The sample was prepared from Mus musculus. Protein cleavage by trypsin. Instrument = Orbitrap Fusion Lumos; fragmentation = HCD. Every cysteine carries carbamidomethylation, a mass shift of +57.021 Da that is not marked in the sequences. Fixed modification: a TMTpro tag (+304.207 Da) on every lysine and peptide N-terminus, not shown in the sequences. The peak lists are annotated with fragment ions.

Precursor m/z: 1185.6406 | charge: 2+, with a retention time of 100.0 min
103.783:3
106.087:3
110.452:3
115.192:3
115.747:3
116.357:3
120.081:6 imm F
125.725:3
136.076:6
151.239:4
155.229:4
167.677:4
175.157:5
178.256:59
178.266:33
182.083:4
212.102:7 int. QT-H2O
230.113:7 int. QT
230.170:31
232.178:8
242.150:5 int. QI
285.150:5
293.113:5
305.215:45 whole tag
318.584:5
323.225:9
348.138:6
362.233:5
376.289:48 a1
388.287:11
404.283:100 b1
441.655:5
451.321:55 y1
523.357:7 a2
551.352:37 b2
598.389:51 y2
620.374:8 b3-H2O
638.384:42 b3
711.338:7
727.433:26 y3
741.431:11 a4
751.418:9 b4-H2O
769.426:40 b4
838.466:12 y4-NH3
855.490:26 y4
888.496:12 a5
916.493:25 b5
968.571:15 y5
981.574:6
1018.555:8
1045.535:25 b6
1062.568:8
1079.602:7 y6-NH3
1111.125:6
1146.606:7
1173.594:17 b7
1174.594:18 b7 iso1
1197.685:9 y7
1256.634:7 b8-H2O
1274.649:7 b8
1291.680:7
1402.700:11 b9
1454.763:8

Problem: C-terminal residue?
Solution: The residue is lysine (K).

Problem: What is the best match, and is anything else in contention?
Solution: VFSMFEQTQIQEFK (99%)

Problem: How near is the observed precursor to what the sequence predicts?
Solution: With a calculated m/z of 1185.6366, the error comes to +3.4 ppm.

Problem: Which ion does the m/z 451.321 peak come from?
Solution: m/z 451.321 is assigned as y1, that is, the last residue (K), charge 1+.